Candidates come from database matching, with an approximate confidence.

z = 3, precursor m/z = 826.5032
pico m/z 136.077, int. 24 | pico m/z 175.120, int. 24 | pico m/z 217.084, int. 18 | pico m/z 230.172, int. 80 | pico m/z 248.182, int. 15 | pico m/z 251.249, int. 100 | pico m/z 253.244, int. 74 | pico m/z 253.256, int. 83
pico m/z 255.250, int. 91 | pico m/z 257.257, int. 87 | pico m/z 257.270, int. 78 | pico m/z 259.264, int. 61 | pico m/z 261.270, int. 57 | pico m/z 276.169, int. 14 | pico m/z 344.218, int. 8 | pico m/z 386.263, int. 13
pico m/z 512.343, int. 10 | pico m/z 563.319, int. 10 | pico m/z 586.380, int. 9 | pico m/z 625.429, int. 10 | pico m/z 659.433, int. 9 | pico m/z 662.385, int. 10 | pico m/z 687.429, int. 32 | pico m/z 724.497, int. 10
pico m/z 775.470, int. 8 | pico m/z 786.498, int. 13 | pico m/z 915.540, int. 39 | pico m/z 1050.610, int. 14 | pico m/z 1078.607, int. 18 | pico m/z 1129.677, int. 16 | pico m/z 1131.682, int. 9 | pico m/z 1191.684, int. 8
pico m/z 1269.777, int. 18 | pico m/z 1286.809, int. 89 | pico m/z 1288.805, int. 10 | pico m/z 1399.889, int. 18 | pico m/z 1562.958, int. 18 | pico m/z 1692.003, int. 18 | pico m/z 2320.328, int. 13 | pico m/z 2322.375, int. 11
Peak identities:
1286.809: y(10)
230.172: whole tag
915.540: b(6)
687.429: b(4)
175.120: y(1)
136.077: immonium Y
1399.889: y(11)
1562.958: y(12)
1269.777: y(10)-NH3
1078.607: b(7)
217.084: b(2)
1692.003: y(13)
1050.610: a(7)
786.498: b(5)
563.319: y(5)
724.497: internal-PGK[TMT6plex]IV
625.429: internal-LPGK[TMT6plex]
512.343: internal-PGK[TMT6plex]
662.385: y(6)
659.433: a(4)
586.380: y(9)-H2O^2
775.470: y(7)
344.218: b(4)^2
1191.684: b(8)
Proposed peptide: TDIK[TMT6plex]VEYLPGK[TMT6plex]IVSLTSR [almost certain, 99%]
Formula: C107[13C]8H195N25[15N]2O32
Precursor mass error: +8.4 ppm
Matched intensity: 41%
Protein match: Vitellinogen open beta-sheet domain-containing protein (MGAL_10B011716, A0A8B6HL13)
Position in protein: 1296-1313
Organism: Mytilus galloprovincialis
Observed mass: 2476.488 Da
Order taken from the database: T1-D2, I3-K4, P9-K11, S14-S17

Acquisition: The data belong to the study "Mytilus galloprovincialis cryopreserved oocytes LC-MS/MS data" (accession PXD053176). Taxonomy: Mytilus galloprovincialis. Sample details: material: oocytes; multiplexed conditions: seawater control, DMSO 1.5 M, ethylene glycol 1.5 M, each cryoprotectant with flash freezing or monitored slow freezing; fraction: 8. Cleavage enzyme: trypsin. The experiment used LTQ Orbitrap Elite as its mass spectrometer.